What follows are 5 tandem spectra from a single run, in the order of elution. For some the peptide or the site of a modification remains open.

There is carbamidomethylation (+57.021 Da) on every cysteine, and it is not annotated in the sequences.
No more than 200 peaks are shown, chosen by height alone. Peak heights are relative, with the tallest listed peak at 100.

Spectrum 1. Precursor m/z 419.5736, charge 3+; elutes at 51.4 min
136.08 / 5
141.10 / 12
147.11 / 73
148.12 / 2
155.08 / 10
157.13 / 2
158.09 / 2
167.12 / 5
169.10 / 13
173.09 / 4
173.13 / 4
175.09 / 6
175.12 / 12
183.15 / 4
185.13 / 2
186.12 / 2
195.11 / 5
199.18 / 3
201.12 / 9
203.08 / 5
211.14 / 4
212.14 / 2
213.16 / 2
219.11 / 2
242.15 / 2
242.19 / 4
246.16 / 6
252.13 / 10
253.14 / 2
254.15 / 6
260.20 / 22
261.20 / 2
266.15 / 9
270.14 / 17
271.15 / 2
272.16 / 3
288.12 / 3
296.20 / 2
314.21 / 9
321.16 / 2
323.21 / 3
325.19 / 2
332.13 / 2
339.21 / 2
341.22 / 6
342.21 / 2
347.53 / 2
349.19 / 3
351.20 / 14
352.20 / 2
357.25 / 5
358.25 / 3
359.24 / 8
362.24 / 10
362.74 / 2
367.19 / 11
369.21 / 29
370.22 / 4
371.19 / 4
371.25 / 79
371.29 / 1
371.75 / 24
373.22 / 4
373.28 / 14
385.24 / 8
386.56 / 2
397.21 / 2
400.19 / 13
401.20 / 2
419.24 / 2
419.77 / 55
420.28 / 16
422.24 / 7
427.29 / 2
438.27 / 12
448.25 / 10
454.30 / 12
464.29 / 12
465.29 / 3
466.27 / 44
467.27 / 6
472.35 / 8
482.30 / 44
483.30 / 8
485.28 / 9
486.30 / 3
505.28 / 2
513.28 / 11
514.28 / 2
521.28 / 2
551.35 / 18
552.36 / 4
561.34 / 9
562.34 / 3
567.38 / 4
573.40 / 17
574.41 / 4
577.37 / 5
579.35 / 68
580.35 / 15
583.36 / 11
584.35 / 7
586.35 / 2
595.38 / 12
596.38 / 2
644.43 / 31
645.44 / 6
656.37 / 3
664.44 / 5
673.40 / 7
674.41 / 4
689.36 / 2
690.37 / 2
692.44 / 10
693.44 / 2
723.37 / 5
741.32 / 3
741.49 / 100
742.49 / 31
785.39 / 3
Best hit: RENLASNLLAR
Match confidence: 80%
Measured neutral mass: 1255.699 Da
Fragment matches:
b3 400.19
y1 175.12
b4 513.28
a4 485.28
y3 359.24
y6 673.40
y2 246.16
y6+i 674.41
y6-NH3 656.37
b7 785.39
b4+i 514.28
y1-NH3 158.09
y3-NH3 342.21
b3+i 401.20

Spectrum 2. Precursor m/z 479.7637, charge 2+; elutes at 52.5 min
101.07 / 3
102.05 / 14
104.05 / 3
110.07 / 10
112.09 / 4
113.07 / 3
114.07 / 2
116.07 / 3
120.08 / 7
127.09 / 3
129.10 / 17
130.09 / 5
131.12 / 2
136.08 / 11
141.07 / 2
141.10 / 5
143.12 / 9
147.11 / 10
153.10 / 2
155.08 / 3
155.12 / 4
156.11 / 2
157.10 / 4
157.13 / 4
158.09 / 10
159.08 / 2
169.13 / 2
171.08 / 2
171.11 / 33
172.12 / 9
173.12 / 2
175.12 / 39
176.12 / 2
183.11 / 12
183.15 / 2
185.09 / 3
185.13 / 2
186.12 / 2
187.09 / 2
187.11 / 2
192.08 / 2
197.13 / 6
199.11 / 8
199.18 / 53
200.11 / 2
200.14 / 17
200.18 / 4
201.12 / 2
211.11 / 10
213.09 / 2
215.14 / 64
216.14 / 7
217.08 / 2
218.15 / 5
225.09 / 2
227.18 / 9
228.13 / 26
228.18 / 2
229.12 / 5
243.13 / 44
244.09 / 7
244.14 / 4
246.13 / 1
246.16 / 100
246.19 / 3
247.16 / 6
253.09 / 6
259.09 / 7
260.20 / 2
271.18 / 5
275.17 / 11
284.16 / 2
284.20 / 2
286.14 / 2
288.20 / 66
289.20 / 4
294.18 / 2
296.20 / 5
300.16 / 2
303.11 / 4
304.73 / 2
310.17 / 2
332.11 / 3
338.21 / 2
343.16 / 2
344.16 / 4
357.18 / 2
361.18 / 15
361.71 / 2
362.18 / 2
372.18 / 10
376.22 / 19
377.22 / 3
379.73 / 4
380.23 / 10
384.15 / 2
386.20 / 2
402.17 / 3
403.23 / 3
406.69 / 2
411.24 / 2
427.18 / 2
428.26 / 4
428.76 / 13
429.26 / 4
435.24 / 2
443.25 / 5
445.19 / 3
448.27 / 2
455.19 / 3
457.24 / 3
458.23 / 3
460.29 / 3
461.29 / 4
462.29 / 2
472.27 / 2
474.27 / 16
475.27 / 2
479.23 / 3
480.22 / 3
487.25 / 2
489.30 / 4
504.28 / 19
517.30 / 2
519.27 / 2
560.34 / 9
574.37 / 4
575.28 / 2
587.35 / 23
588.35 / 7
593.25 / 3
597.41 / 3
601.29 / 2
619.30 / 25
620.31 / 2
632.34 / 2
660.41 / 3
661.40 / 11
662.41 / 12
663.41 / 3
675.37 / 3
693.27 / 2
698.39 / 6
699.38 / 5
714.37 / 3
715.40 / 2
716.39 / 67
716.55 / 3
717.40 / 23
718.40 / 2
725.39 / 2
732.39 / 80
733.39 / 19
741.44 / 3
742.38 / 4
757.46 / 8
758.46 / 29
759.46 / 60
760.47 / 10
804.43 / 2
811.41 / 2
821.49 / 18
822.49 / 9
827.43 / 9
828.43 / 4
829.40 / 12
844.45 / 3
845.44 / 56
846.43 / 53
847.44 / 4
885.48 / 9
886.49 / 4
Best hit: EELLADLR
Match confidence: 85%
Mass error: -0.3 ppm
Explained intensity: 14%
Backbone bonds with an ion: 6 of 7
Protein: Microcystinase C (Rmet_5087, Q1LD30)
Species: Cupriavidus metallidurans
Measured neutral mass: 957.513 Da
Residues whose order the peaks leave open: none
Fragment matches:
y2 288.20
y1 175.12
y5 587.35
y4 474.27
a1 102.05
b3 372.18
y1-NH3 158.09
b2 259.09
y5+i 588.35
y2-NH3 271.18
y4-NH3²⁺ 229.12
imm. R-NH3 112.09
y2+i 289.20
y3 403.23
y4-NH3 457.24
y4+i 475.27
y1+i 176.12
y5²⁺ 294.18
y3-NH3 386.20

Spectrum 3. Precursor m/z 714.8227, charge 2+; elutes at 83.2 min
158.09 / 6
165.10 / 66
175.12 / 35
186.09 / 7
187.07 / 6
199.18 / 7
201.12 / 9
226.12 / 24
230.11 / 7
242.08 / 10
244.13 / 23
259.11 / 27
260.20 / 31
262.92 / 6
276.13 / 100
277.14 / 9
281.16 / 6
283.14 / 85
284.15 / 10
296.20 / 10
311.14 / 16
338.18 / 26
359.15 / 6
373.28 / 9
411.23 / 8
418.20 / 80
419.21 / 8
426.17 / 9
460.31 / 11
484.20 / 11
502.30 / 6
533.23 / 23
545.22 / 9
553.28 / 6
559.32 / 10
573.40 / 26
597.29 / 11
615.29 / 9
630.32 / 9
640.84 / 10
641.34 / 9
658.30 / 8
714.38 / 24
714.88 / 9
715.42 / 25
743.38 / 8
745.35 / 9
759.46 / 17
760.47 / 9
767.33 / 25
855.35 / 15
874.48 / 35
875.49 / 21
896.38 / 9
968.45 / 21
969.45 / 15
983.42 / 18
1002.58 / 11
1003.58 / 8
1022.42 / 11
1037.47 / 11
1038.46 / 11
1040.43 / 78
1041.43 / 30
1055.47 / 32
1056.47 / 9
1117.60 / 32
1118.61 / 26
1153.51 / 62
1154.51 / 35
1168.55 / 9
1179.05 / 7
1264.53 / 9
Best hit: M[Oxidation]KGSESEMRAMR
Match confidence: 25%
Measured neutral mass: 1427.631 Da
Fragment matches:
b2 276.13
y10 1153.51
y1 175.12
y10+i 1154.51
b2-NH3 259.11
b2+i 277.14
y1-NH3 158.09

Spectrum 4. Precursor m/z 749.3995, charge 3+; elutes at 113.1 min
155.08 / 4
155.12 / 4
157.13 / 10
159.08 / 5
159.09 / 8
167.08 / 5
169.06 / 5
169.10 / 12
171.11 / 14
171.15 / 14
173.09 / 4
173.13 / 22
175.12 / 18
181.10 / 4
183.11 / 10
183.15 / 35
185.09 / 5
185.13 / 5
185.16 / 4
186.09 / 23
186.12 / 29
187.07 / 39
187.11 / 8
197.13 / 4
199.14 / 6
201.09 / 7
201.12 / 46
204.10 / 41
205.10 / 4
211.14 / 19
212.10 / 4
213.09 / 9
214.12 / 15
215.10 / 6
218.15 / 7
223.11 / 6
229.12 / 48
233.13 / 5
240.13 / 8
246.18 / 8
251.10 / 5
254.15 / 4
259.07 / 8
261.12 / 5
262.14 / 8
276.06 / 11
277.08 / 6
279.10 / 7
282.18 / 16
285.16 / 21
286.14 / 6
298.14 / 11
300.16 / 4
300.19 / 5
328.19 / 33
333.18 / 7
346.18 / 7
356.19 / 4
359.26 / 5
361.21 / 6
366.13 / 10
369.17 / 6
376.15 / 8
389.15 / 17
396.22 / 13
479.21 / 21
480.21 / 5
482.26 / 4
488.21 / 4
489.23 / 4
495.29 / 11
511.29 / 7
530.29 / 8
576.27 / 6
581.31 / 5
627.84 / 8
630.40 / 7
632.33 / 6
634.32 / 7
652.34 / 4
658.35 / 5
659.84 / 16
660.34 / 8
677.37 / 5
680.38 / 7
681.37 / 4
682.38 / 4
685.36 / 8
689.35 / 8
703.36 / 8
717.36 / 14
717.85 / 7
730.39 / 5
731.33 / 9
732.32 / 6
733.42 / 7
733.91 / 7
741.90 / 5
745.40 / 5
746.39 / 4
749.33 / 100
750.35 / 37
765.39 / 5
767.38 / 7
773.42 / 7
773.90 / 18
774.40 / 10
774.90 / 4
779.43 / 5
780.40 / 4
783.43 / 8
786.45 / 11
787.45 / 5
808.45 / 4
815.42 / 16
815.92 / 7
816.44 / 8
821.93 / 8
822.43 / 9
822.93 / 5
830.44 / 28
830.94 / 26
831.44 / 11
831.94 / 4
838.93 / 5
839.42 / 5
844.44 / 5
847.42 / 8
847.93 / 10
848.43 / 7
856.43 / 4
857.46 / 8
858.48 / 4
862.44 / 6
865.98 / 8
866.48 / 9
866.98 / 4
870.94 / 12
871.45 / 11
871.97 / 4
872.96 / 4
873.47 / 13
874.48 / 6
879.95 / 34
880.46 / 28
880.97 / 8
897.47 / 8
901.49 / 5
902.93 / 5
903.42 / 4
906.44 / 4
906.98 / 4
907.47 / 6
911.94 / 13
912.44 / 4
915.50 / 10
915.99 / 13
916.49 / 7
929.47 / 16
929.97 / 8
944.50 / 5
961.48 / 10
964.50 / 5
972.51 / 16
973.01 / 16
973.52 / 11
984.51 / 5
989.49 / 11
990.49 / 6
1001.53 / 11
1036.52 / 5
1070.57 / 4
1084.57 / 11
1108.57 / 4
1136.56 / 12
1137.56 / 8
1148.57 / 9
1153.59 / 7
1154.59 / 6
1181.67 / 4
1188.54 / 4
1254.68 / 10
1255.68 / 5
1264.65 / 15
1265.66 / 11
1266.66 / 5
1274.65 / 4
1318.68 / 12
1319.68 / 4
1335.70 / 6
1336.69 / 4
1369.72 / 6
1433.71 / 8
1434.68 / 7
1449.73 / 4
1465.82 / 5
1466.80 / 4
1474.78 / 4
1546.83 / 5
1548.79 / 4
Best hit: no peptide assigned
Measured neutral mass: 2245.177 Da

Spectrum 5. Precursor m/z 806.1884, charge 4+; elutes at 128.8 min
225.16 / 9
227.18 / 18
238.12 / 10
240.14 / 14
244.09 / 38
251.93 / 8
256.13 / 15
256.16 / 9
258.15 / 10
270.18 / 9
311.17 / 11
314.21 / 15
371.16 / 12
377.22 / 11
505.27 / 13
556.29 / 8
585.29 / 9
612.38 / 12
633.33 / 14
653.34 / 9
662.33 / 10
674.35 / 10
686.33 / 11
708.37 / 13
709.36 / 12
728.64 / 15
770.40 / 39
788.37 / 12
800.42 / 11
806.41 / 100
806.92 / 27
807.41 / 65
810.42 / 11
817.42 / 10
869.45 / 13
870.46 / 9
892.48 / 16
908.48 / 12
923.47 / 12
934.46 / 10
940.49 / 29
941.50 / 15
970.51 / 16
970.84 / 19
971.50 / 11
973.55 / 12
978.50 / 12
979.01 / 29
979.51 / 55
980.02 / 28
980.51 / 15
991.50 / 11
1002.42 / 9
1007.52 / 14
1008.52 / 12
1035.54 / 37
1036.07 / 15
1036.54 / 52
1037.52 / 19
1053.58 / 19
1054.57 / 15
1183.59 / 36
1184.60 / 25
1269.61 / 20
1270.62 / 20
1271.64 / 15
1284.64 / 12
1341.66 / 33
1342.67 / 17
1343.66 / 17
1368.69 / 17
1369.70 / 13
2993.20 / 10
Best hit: unidentified
Measured neutral mass: 3220.724 Da

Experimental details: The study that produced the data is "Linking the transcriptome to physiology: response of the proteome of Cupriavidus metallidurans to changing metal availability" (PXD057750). The sample under study is from Cupriavidus metallidurans CH34. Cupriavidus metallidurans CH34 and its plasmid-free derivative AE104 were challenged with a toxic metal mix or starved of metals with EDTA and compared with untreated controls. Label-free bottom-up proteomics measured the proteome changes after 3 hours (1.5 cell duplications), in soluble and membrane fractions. Ultrasonication, ultracentrifugation into soluble and membrane fractions, SP3 digestion with trypsin/Lys-C, C18 cleanup; 180 min nanoLC gradient, Orbitrap Exploris 480 with FAIMS, label-free. Recorded for this sample: medium: Tris-buffered mineral salt medium with sodium gluconate. Digested with trypsin. Measured on Orbitrap Exploris 480 (HCD).